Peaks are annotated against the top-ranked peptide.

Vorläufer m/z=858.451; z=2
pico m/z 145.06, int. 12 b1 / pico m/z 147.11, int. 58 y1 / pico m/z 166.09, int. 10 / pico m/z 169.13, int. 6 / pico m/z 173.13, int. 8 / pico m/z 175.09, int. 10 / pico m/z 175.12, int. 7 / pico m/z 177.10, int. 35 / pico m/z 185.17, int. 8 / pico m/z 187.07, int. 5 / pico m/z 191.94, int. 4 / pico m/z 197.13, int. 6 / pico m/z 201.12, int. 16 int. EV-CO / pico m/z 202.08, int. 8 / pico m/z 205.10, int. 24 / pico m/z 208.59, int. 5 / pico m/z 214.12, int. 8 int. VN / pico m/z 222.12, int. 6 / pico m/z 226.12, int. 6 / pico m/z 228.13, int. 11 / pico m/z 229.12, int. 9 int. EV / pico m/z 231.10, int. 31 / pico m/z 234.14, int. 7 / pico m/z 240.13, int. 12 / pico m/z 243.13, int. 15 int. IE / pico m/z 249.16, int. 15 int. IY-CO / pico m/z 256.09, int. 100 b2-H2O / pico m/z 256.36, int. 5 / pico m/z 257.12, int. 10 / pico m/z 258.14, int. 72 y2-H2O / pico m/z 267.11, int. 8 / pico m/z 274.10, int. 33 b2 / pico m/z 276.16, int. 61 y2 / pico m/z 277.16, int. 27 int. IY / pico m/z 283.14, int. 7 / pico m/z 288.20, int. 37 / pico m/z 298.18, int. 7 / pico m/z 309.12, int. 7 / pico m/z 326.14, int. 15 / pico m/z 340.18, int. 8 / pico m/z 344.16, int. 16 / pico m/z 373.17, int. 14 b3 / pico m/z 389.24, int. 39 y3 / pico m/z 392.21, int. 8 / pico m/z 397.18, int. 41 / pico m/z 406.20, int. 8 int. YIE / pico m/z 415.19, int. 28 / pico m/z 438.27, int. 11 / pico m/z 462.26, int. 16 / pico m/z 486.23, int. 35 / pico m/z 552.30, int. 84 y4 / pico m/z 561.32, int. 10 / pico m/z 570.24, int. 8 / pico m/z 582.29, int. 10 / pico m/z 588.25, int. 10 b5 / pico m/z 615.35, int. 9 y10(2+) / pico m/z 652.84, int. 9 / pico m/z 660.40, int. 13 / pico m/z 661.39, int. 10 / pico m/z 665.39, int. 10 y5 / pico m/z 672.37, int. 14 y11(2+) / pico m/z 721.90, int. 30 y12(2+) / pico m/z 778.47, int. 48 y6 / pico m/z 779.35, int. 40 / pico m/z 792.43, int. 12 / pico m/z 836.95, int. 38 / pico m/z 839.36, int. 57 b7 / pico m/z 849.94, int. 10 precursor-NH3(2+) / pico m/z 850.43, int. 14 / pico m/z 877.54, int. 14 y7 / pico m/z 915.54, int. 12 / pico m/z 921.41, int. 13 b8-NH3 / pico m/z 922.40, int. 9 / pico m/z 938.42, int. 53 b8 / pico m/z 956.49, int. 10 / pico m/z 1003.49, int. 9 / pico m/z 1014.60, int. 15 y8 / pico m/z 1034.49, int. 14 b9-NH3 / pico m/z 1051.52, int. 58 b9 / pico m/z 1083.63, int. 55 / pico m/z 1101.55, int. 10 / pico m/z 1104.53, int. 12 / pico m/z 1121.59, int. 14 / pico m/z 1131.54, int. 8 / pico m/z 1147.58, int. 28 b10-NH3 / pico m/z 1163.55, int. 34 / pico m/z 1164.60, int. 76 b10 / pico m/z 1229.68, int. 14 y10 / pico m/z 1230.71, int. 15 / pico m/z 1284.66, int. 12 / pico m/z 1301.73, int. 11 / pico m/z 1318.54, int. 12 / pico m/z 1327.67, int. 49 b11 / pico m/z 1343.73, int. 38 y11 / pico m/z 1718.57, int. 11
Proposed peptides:
- [+43.0058]-TEVNTNHVLIYIEK	probable, 90%
Calculated monoisotopic mass: 1714.8890 Da
Matched intensity: 57%
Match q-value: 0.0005
Observed mass: 1714.887 Da
Order taken from the database: none

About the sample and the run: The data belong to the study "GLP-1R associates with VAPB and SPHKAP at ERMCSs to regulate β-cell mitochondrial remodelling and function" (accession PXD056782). The biological source of the sample is Rattus norvegicus. The study asks how the activated GLP-1 receptor in pancreatic beta cells links to mitochondrial remodelling. Anti-FLAG co-immunoprecipitates from rat INS-1 832/3 cells stably expressing SNAP/FLAG-tagged human GLP-1R were analysed by label-free LC-MS/MS to define receptor interactors under vehicle versus brief agonist stimulation. Experimental condition: material: beta cell line (insulinoma cells); extract: anti-FLAG co-immunoprecipitate, on-bead tryptic digest. The enzyme used for digestion was trypsin. The peptide ions were fragmented by HCD; the mass spectrometer was Q Exactive.